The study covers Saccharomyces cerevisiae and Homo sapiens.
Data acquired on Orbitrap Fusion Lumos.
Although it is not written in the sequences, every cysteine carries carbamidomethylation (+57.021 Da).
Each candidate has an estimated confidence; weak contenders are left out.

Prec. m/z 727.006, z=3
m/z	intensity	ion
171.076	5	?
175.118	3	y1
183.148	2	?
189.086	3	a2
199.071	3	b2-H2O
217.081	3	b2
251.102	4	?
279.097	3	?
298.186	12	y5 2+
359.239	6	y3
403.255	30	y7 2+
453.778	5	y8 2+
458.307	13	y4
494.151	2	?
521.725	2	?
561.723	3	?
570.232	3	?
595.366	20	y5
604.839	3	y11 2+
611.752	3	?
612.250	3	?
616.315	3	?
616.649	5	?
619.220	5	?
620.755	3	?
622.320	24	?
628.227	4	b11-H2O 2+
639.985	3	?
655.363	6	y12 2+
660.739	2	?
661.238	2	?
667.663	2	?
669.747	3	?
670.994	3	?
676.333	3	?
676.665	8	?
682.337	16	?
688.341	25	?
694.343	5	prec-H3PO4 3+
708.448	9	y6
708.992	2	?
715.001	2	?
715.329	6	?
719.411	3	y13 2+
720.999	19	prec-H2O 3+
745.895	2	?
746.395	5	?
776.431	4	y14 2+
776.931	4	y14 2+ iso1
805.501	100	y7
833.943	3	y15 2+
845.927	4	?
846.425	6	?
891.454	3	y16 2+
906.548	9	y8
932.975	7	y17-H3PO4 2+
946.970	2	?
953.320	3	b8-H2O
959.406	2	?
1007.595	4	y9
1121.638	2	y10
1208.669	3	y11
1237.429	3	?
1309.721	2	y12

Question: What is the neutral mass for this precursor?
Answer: 2177.996 Da, obtained as 3 × (m/z − 1.00728).

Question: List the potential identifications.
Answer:
1. EST(+79.97)DDNKTSNTTPLHVLAR (85%)
2. ES(+79.97)TDDNKTSNTTPLHVLAR (10%)
Positional isomers that this scan does not fully resolve.

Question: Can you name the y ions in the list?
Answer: y1, y3, y4, y5, y6, y7, y8, y9, y10, y11, y12, y13, y14, y15 and y16.

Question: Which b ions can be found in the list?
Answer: b2.

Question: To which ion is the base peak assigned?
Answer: m/z 805.501 corresponds to y7, i.e. the last 7 residues (PLHVLAR), charge 1+.